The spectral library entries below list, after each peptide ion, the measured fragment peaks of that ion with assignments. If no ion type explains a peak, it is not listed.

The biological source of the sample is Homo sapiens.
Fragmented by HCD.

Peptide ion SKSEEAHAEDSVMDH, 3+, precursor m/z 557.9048
110.072=10000 [imm. H] 156.077=6908 [y1+] 198.124=1237 [b2-H2O+] 216.135=4520 [b2+] 253.094=1508 [y2-H2O+]
271.105=3417 [y2+] 320.137=929 [internal EAH-H2O] 338.149=1593 [internal EAH] 346.125=1664 [internal SEE] 385.177=1637 [b7++]
402.146=1760 [y3+] 520.711=1793 [y9++] 552.235=1357 [parent-NH3+++] 556.232=1156 [y10++] 588.248=1263 [y5+]
632.285=1229 [b6+] 685.266=919 [y12++] 703.272=1544 [y6+] 728.791=8815 [y13++] 832.317=1709 [y7+]
885.338=1434 [y8-H2O+] 903.353=3139 [y8+]
Certainty: confident

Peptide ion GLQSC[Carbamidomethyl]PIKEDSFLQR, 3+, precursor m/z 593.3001
133.043=1472 [imm. C(cam)] 143.118=10000 [a2+] 171.113=2676 [b2+] 175.119=1829 [y1+] 183.149=3037 [internal PI-CO]
198.087=721 [internal QS-H2O] 211.144=1023 [internal PI] 216.098=552 [internal QS] 248.070=1146 [internal SC[Carbamidomethyl]] 286.151=542 [y2-NH3+]
299.171=679 [b3+] 303.177=1117 [y2+] 339.238=981 [internal PIK] 358.118=927 [internal QSC[Carbamidomethyl]-H2O] 371.173=764 [internal C[Carbamidomethyl]PI]
373.172=424 [internal KED] 376.129=679 [internal QSC[Carbamidomethyl]] 416.261=1862 [y3+] 503.252=464 [y8-NH3++] 511.767=2168 [y8++]
563.329=1353 [y4+] 583.310=505 [internal PIKED] 616.835=4539 [y10++] 650.362=4878 [y5+] 687.845=485 [y11-H2O++]
688.341=859 [y11-NH3++] 696.849=1835 [y11++] 740.366=3225 [y12++] 740.866=3374 [y12++ iso1] 765.387=3328 [y6+]
795.392=1875 [y13-H2O++] 795.885=6284 [y13-NH3++] 804.395=2688 [y13++] 876.420=814 [y7-H2O+] 894.431=5962 [y7+]
1004.511=492 [y8-H2O+] 1005.502=367 [y8-NH3+] 1022.525=5635 [y8+] 1135.611=1233 [y9+] 1232.663=4258 [y10+]
Certainty: confident